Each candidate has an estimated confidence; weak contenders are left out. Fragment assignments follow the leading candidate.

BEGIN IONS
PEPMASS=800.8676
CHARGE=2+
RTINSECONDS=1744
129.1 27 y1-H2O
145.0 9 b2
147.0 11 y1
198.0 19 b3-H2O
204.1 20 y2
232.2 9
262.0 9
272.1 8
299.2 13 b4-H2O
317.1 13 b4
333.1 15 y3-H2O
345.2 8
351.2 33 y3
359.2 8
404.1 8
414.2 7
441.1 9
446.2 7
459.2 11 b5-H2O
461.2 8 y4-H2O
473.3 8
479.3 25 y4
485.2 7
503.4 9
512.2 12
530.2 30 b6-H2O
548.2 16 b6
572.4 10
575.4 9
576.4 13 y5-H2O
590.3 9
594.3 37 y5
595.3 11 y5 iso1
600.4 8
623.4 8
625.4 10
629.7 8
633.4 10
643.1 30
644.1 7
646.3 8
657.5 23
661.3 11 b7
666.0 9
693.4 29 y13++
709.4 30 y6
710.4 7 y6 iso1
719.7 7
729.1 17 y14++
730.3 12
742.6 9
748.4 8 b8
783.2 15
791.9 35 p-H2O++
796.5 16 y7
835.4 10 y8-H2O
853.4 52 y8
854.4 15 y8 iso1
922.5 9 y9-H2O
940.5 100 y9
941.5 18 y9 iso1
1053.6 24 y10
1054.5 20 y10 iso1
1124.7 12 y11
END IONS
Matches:
- GSATC[Carbamidomethyl]ALSGSN[Deamidated]DKFGK (firm, 98%)
Chemical formula: C65H105N19O26S; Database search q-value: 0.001; From protein: Elongation factor Tu (tuf, A0A147J9N6); Stretches of unproven order: G1-S2

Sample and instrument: Species in the dataset: Rhizobium sp. Leaf68 and Sphingomonas sp. Leaf257. Enzymatic digestion was performed using trypsin. The instrument in this experiment was Orbitrap Fusion; ions were fragmented by HCD. Fragment masses are of low resolution, good to about 0.5 m/z.